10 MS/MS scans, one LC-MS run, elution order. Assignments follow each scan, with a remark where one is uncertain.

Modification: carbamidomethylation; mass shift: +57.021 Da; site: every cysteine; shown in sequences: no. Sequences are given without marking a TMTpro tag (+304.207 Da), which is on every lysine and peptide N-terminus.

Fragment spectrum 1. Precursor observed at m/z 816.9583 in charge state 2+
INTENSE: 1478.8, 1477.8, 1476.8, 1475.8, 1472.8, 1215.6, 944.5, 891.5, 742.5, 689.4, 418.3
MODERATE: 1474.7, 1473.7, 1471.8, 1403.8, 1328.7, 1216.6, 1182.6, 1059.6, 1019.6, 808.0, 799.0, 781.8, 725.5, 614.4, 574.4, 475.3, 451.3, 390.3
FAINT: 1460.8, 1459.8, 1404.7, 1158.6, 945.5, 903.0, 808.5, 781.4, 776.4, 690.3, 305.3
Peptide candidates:
- IGVDSDQYK (prob. 0.99)
Peak annotations: {"451.3": "y1", "614.4": "y2", "742.5": "y3", "944.5": "y5", "1059.6": "y6", "1158.6": "y7", "1215.6": "y8", "418.3": "b1", "475.3": "b2", "574.4": "b3", "689.4": "b4", "776.4": "b5", "891.5": "b6", "1019.6": "b7", "1182.6": "b8", "725.5": "y3-NH3", "390.3": "a1", "808.0": "parent-H2O^2", "690.3": "b4 iso1", "945.5": "y5 iso1", "1216.6": "y8 iso1"}

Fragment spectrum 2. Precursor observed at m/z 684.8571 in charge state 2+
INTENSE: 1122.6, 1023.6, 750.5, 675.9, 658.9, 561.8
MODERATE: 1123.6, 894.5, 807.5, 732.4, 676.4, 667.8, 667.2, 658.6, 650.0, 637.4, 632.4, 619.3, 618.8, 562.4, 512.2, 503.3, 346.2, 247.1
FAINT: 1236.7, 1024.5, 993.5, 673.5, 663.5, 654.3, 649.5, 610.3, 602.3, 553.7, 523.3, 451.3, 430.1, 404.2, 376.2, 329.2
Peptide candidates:
- AFNIGSEVNN (prob. 0.99)
Peak annotations: {"247.1": "y2", "346.2": "y3", "562.4": "y5", "619.3": "y6", "732.4": "y7", "993.5": "y9", "376.2": "b1", "523.3": "b2", "637.4": "b3", "750.5": "b4", "807.5": "b5", "894.5": "b6", "1023.6": "b7", "1122.6": "b8", "1236.7": "b9", "329.2": "y3-NH3", "602.3": "y6-NH3", "675.9": "parent-H2O^2", "1024.5": "b7 iso1", "1123.6": "b8 iso1"}

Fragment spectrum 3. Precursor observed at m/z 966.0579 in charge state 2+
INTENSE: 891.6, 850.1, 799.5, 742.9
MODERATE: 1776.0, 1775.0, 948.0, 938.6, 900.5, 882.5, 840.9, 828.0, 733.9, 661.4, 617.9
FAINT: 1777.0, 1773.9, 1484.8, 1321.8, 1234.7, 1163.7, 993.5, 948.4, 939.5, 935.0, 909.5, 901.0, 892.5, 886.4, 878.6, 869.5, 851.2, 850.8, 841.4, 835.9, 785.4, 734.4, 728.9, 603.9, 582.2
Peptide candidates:
- SNKPQASYLTTL (prob. 0.99)
Peak annotations: {"993.5": "y9", "938.6": "b3", "1163.7": "b5", "1234.7": "b6", "617.9": "b6^2", "1321.8": "b7", "661.4": "b7^2", "1484.8": "b8", "742.9": "b8^2", "799.5": "b9^2", "850.1": "b10^2", "900.5": "b11^2", "878.6": "y8-H2O", "733.9": "b8-H2O^2", "891.6": "b11-H2O^2", "939.5": "b3 iso1"}

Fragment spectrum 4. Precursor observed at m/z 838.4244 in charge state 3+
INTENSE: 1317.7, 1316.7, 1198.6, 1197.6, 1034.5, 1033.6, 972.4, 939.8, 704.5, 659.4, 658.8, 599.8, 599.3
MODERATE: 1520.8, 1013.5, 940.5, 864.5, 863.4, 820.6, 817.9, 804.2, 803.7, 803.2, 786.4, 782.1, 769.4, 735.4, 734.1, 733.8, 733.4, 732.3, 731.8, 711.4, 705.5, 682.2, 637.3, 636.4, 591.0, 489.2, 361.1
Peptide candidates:
- FSTAEDNQPSVGIQVFQGER (prob. 0.90)
Peak annotations: {"361.1": "y3", "489.2": "y4", "636.4": "y5", "735.4": "y6", "863.4": "y7", "1033.6": "y9", "1316.7": "y12", "658.8": "y12^2", "711.4": "b4", "1197.6": "b8", "769.4": "b12^2", "939.8": "b15^2", "682.2": "b10-H2O^2", "731.8": "b11-H2O^2", "1198.6": "b8 iso1", "1317.7": "y12 iso1"}

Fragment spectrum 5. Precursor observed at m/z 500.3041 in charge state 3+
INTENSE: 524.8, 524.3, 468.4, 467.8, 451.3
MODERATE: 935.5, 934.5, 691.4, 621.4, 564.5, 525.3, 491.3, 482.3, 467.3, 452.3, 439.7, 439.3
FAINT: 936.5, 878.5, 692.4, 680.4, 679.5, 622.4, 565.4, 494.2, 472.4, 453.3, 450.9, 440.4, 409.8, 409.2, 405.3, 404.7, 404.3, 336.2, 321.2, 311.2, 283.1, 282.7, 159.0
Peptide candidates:
- QMQLELK picked at isotope +1 (prob. 0.55)
- MAPSSVGIK picked at isotope +1 (prob. 0.25)
The evidence is split between these peptides.
Peak annotations (best match): {"451.3": "y1", "564.5": "y2", "404.3": "y4^2", "524.3": "b6^2", "467.8": "y5^2 or b5^2", "934.5": "b5 or y5", "452.3": "y1 iso1", "565.4": "y2 iso1"}

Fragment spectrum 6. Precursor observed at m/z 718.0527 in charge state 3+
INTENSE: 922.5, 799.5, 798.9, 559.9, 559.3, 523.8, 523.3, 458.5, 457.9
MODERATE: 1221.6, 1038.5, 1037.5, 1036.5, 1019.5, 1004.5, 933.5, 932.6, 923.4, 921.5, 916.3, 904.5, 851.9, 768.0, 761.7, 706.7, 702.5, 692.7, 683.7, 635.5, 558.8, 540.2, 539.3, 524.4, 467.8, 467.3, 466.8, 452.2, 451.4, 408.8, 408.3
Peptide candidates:
- AIEQSVIADPVSVSFGTQ (prob. 0.90)
Peak annotations: {"539.3": "y5", "921.5": "y9", "1036.5": "y10", "932.6": "b6", "1019.5": "y10-NH3", "904.5": "y9-NH3 or a6"}

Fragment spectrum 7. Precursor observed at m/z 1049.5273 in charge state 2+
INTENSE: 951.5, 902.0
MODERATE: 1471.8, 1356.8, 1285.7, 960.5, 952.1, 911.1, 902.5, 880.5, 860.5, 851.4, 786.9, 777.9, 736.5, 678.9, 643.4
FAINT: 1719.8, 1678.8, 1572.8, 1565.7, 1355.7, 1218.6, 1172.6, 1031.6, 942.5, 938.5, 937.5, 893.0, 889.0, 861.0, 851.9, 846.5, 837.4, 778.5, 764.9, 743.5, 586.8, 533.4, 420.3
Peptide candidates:
- DIPLHYELADTFTVC (prob. 0.99)
Peak annotations: {"1218.6": "y10", "1355.7": "y11", "1565.7": "y13", "1678.8": "y14", "420.3": "b1", "533.4": "b2", "743.5": "b4", "880.5": "b5", "1172.6": "b7", "586.8": "b7^2", "1285.7": "b8", "643.4": "b8^2", "1356.8": "b9", "1471.8": "b10", "736.5": "b10^2", "1572.8": "b11", "786.9": "b11^2", "1719.8": "b12", "860.5": "b12^2", "911.1": "b13^2", "960.5": "b14^2", "777.9": "b11-H2O^2", "851.4": "b12-H2O^2", "902.0": "b13-H2O^2", "951.5": "b14-H2O^2"}

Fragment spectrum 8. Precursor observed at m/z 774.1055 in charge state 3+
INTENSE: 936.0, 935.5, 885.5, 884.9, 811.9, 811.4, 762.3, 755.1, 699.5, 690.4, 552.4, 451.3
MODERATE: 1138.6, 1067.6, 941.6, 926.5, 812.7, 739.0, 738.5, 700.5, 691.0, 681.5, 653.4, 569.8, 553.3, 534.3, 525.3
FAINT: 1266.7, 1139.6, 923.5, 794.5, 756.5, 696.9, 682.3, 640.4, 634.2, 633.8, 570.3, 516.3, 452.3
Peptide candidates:
- SFADQTLAQIELFTK (prob. 0.99)
Peak annotations: {"451.3": "y1", "552.4": "y2", "699.5": "y3", "941.6": "y5", "1067.6": "b7", "1138.6": "b8", "569.8": "b8^2", "1266.7": "b9", "634.2": "b9^2", "690.4": "b10^2", "755.1": "b11^2", "811.4": "b12^2", "884.9": "b13^2", "935.5": "b14^2", "794.5": "y4-H2O", "923.5": "y5-H2O", "525.3": "b7-H2O^2", "534.3": "b7^2 or y2-H2O", "681.5": "y3-H2O or b10-H2O^2", "926.5": "a6 or b14-H2O^2", "452.3": "y1 iso1", "553.3": "y2 iso1", "700.5": "y3 iso1", "1139.6": "b8 iso1"}

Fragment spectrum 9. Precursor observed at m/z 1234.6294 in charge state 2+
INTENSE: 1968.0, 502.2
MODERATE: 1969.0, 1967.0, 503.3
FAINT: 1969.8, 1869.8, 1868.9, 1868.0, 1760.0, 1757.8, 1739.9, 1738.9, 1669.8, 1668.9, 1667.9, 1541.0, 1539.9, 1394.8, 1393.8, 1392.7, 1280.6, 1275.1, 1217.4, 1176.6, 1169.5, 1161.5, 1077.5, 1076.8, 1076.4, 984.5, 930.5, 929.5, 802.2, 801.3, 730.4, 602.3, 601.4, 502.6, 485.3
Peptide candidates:
- AVSLNVEDFIFQAEVPQEE (prob. 0.90)
Peak annotations: {"502.2": "y4", "601.4": "y5", "730.4": "y6", "929.5": "y8", "1076.4": "y9", "1392.7": "b10", "1539.9": "b11", "1667.9": "b12", "1738.9": "b13", "1868.0": "b14", "1967.0": "b15", "602.3": "y5 iso1", "1541.0": "b11 iso1"}

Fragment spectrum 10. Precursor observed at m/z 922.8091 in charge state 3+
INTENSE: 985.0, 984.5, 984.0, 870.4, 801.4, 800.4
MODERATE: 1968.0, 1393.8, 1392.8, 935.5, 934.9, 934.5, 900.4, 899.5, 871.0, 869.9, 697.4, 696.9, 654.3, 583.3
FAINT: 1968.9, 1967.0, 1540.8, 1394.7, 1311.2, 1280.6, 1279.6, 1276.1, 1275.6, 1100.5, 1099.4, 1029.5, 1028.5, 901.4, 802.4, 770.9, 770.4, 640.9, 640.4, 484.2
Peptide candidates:
- AVSLNVEDFIFQAEVPQEEVAQ (prob. 0.90)
Peak annotations: {"800.4": "y7", "899.5": "y8", "1028.5": "y9", "1099.4": "y10", "1279.6": "b9", "640.4": "b9^2", "1392.8": "b10", "696.9": "b10^2", "770.4": "b11^2", "870.4": "b13^2", "934.9": "b14^2", "1967.0": "b15", "984.5": "b15^2", "1275.6": "b20^2", "801.4": "y7 iso1", "900.4": "y8 iso1", "1029.5": "y9 iso1", "1280.6": "b9 iso1", "1393.8": "b10 iso1"}

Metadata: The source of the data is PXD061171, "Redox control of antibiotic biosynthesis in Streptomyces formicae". Derived from Streptomyces formicae. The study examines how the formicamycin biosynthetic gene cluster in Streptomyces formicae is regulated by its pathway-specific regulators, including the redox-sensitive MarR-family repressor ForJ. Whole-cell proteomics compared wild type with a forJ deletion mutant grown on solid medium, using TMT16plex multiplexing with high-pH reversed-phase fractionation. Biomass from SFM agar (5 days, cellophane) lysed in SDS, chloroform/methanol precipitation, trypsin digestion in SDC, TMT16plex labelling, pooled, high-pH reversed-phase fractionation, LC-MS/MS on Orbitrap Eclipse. Sample conditions: material: whole-cell biomass; medium: SFM agar; time: 5 days growth. Proteins were digested with trypsin. Acquisition details: instrument Orbitrap Eclipse, fragmentation CID. MS2 resolution: low (0.5 m/z tolerance).